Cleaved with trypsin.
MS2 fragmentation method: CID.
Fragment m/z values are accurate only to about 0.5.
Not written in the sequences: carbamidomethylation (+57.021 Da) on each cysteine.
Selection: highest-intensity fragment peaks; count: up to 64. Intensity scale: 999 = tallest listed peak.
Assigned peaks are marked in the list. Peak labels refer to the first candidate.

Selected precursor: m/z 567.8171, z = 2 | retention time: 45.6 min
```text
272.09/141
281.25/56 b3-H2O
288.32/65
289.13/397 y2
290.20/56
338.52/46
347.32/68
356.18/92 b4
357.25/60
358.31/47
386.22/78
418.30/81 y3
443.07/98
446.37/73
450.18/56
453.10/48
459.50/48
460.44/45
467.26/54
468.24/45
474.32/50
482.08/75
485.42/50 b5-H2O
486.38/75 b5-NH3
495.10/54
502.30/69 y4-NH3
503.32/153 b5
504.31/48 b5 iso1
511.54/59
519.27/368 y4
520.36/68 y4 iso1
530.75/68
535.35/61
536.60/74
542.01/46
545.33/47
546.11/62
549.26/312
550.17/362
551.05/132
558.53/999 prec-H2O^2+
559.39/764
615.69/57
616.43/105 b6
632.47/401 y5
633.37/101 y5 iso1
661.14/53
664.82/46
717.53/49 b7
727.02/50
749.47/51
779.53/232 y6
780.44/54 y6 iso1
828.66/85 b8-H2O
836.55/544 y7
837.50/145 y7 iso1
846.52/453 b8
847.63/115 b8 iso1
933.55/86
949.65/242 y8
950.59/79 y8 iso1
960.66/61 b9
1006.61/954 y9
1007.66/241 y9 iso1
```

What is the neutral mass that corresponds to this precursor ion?
1133.620 Da. Working: subtract the proton mass 1.00728 from the m/z, then multiply by 2.

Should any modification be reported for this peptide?
None to report.

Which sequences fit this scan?
- KGLGFITENR, 0.99